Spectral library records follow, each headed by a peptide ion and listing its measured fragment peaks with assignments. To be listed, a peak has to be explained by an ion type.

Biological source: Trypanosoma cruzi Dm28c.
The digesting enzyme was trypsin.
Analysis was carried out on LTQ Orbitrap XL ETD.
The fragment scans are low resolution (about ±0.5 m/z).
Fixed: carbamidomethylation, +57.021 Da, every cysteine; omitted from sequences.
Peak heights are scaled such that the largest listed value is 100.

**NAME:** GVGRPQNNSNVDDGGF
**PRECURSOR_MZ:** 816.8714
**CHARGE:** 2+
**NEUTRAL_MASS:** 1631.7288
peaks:
(370.17,32) b4;
(492.08,13) y5-H2O;
(510.16,20) y5;
(562.41,31) b11++;
(595.31,23) b6;
(609.21,21) y6;
(619.92,17) b12++;
(677.40,43) b13++;
(709.27,47) b7;
(723.26,13) y7;
(734.48,81) b15++;
(738.70,34) y14++;
(788.36,13) y15++;
(823.34,20) b8;
(910.41,28) b9;
(1007.40,17) b10-NH3;
(1024.44,43) b10;
(1025.42,21) b10 13C;
(1106.46,27) b11-NH3;
(1123.56,100) b11;
(1124.52,47) b11 13C;
(1221.46,13) b12-NH3;
(1238.58,41) b12;
(1239.52,14) b12 13C;
(1263.45,38) y12;
(1264.51,19) y12 13C;
(1353.47,12) b13
Confidence: very strong

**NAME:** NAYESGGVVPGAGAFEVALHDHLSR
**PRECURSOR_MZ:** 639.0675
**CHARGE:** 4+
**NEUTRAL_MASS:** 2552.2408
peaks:
(559.84,100) y16+++;
(592.70,16) y17+++;
(609.32,3) y5-H2O;
(679.36,2) b7;
(761.36,4) b8-NH3;
(778.38,11) b8;
(779.30,6) b8 13C;
(790.89,12) y15++;
(839.11,90) y16++ or b18++;
(877.40,11) y7 or b9;
(888.70,8) y17++;
(1038.67,3) y21++
Confidence: very strong

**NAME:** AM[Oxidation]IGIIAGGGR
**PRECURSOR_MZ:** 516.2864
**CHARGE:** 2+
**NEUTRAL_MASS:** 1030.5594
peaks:
(219.07,21) b2;
(332.10,18) b3;
(346.18,45) y4;
(361.20,5) a4;
(389.16,16) b4;
(417.23,66) y5;
(418.21,8) y5 13C;
(484.33,29) b5-H2O;
(530.32,100) y6;
(531.31,21) y6 13C;
(615.33,35) b6;
(616.34,6) b6 13C;
(643.38,24) y7;
(644.39,10) y7 13C;
(686.33,29) b7;
(687.44,9) b7 13C;
(700.40,94) y8;
(701.34,27) y8 13C;
(743.38,5) b8;
(813.38,72) y9;
(814.45,24) y9 13C
Confidence: very strong